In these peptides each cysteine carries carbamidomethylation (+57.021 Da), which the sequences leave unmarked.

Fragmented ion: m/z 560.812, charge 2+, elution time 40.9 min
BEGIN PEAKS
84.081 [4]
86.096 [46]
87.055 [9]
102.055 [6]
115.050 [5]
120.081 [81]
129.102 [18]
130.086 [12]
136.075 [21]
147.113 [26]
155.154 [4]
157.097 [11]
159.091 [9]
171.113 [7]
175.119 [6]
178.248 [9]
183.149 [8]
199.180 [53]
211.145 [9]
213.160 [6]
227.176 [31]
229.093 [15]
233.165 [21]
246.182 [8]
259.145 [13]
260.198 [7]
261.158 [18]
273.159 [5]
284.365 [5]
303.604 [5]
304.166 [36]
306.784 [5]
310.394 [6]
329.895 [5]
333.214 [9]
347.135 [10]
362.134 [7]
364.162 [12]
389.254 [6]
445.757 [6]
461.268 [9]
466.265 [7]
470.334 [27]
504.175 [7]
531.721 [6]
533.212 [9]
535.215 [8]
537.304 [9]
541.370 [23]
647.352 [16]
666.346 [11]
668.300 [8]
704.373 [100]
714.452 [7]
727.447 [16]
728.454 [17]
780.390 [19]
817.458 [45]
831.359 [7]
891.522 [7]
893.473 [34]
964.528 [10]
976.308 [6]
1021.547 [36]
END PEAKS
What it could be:
  VGFLGWQSVK (prob. 0.99)
PTMs: none
Chemical formula: C54H81N13O13
Theoretical neutral mass: 1119.6077 Da
Matched intensity: 51%
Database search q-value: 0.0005
Termini: one end was not made by the enzyme
Residues whose order the peaks leave open: none
Fragment ions: 84.081 -> imm. K-NH3 | 86.096 -> imm. L/I | 120.081 -> imm. F | 129.102 -> a(2) | 130.086 -> y(1)-NH3 | 147.113 -> y(1) | 157.097 -> b(2) | 159.091 -> imm. W | 171.113 -> LG internal | 233.165 -> FL-CO internal | 246.182 -> y(2) | 261.158 -> FL internal | 304.166 -> b(3) | 333.214 -> y(3) | 461.268 -> y(4) | 647.352 -> y(5) | 704.373 -> y(6) | 817.458 -> y(7) | 964.528 -> y(8) | 1021.547 -> y(9)

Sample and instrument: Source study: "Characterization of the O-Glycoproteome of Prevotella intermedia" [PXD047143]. Species of origin: Prevotella intermedia ATCC 25611 = DSM 20706. Conditions of this sample: strain: ATCC 25611. Proteolysis was carried out with trypsin. Recorded on Orbitrap Fusion Lumos.